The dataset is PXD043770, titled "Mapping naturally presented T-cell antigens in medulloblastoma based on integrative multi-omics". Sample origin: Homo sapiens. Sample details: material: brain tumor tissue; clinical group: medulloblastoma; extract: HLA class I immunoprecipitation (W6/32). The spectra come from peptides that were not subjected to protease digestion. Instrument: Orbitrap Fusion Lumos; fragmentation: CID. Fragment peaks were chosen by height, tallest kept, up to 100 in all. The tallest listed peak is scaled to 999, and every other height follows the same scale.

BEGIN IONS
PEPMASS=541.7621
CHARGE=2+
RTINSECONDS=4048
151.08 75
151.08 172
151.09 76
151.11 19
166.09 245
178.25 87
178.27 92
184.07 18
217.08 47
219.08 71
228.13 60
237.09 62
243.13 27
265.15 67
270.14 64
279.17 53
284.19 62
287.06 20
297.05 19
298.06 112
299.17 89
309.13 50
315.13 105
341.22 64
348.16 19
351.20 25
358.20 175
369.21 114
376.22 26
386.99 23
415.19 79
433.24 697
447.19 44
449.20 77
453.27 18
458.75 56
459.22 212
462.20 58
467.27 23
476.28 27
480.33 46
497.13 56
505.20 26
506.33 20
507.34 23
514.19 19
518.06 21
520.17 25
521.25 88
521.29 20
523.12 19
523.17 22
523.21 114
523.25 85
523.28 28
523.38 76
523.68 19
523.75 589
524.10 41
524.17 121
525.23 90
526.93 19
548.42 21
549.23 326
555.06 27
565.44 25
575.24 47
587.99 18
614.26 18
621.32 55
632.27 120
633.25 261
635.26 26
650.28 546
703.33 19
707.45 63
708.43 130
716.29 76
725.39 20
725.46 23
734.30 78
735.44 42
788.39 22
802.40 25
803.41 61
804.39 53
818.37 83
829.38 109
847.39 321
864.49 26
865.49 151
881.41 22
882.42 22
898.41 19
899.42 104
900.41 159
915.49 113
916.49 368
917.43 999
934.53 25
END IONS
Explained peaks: [(166.09, "y1"), (265.15, "y2"), (270.14, "internal TPA"), (348.16, "b3"), (369.21, "internal TPAV"), (433.24, "y4"), (462.20, "b4"), (549.23, "b5"), (621.32, "y6"), (632.27, "b6-H2O"), (633.25, "b6-NH3"), (650.28, "b6"), (818.37, "b8"), (899.42, "b9-H2O"), (900.41, "b9-NH3"), (917.43, "b9")]
Likeliest peptide: AEFNSTPAVF 0.99
Modifications: none
Elemental formula: C50H71N11O16
Calculated mass: 1081.5080 Da
Precursor mass error: +1.5 ppm
From protein: Nardilysin (NRDC, O43847)
Position in protein: 782-791
Precursor neutral mass: 1081.510 Da
Order not shown by the fragments: A1-F3, P7-A8